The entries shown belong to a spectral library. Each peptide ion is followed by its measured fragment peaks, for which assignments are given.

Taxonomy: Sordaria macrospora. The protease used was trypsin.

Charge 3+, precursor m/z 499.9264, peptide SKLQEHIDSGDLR
110.072 : 12 imm H
129.102 : 85
131.118 : 4
158.093 : 3 y1-NH3
171.112 : 3
175.119 : 9 y1
196.993 : 3
198.124 : 4 b2-H2O
199.107 : 3 b2-NH3
216.134 : 16 b2
223.155 : 1 internal HI-CO
225.122 : 1
242.149 : 7 internal LQ
249.097 : 4 internal EH-H2O
251.149 : 2 internal HI
267.109 : 5 internal EH
270.183 : 3
271.176 : 3 y2-NH3
288.203 : 100 y2
311.209 : 6 b3-H2O
329.219 : 5 b3
348.195 : 8
371.192 : 3 internal LQE
377.156 : 1 internal QEH-H2O
378.141 : 4
380.190 : 1 internal EHI
395.167 : 2 internal QEH
404.737 : 1
456.730 : 9 y8 2+
460.250 : 3 y4
476.249 : 3 b8 2+
480.253 : 3
508.250 : 10 internal LQEH
512.248 : 2 y9-H2O 2+
521.251 : 2 y9 2+
547.283 : 28 y5
576.770 : 6 y10-NH3 2+
585.279 : 4 y10 2+
586.313 : 4 b5
593.340 : 3
605.786 : 4 b11 2+
606.273 : 2
621.336 : 6
624.300 : 3
625.255 : 6
636.343 : 3
662.312 : 50 y6
695.378 : 3 a6
706.354 : 2 b6-NH3
723.377 : 26 b6
736.353 : 4
754.293 : 3
775.394 : 27 y7
865.328 : 3
882.362 : 2
912.459 : 10 y8
913.443 : 2
995.446 : 14
996.434 : 2
1041.496 : 13 y9
1151.528 : 14
1282.636 : 46 y11
1409.727 : 3
1410.724 : 6 y12
Chance of being right: 99%

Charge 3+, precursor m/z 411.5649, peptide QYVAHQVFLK
86.096 : 38 imm L/I
101.071 : 24 a1
110.071 : 61 imm H
120.081 : 100 imm F
129.102 : 59 y1-H2O
130.086 : 52 y1-NH3
136.075 : 76 imm Y
143.118 : 7
145.097 : 9
147.113 : 73 y1
175.119 : 7
176.107 : 20
181.109 : 7 internal AH-CO
192.077 : 8
202.086 : 10
207.113 : 14
209.103 : 32 internal AH
221.128 : 10
235.143 : 9
246.125 : 12
247.107 : 76
247.142 : 7 internal VF
260.196 : 25 y2
266.123 : 7 internal HQ
274.117 : 11 b2-H2O
277.147 : 7
299.659 : 12
308.171 : 7 internal VAH
337.160 : 9 internal AHQ
341.175 : 7
373.187 : 12 b3-H2O
375.203 : 8 internal QVF
404.229 : 7
404.708 : 39 b7-H2O 2+
405.559 : 20 prec-H2O 3+
407.263 : 25 y3
421.748 : 52 y7 2+
436.230 : 15 internal VAHQ
444.225 : 32 b4-H2O
457.248 : 8
471.280 : 24 y8 2+
473.319 : 14
478.244 : 7 b8-H2O 2+
506.331 : 17 y4
527.258 : 11
535.293 : 8
553.285 : 8
581.282 : 16 b5-H2O
582.266 : 6 b5-NH3
583.300 : 12
616.381 : 10
617.369 : 18 y5-NH3
634.390 : 36 y5
636.386 : 18
682.363 : 7
696.381 : 8
709.341 : 71 b6-H2O
710.324 : 11 b6-NH3
750.427 : 25
771.448 : 93 y6
780.412 : 19
809.392 : 12 b7-NH3
842.481 : 12 y7
913.483 : 12
Chance of being right: 99%

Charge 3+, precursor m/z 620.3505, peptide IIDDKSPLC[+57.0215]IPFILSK
129.097 : 23
130.086 : 2 y1-NH3
133.043 : 6 imm C(cam)
147.112 : 5 y1
171.113 : 2
180.112 : 3
199.180 : 78 a2
211.144 : 2 internal PL
216.134 : 4 y2-H2O
226.118 : 4
227.175 : 19 b2
234.145 : 16 y2
244.129 : 5 internal DK
245.129 : 20 internal PF
246.127 : 4
323.134 : 3
341.144 : 5
347.229 : 20 y3
358.212 : 25 internal IPF
359.155 : 8 internal DDK
371.173 : 3 internal PLC[+57.0215]
410.166 : 6
428.177 : 11
433.260 : 7
443.301 : 5
445.245 : 2
446.187 : 23 internal DDKS
458.206 : 2 internal SPLC[+57.0215]
460.313 : 11 y4
471.295 : 11 internal IPFI
484.255 : 4 internal PLC[+57.0215]I
558.323 : 4
559.267 : 4
586.304 : 2
607.377 : 6 y5
628.323 : 2
656.321 : 7
672.348 : 6 b6
686.418 : 2 y6-H2O
702.411 : 2
704.433 : 100 y6
770.395 : 2
788.361 : 2
816.351 : 7
817.522 : 3 y7
818.524 : 8
873.982 : 2
882.484 : 6 b8
911.435 : 2
929.430 : 10
951.500 : 3
952.521 : 2
977.547 : 14 y8
1025.506 : 2 b9-NH3
1042.519 : 15 b9
1187.685 : 36 y10
1189.663 : 3
1257.714 : 2
1274.705 : 3 y11
1275.714 : 15
1287.632 : 2
1400.708 : 3
1498.866 : 2
1633.802 : 5
Chance of being right: 99%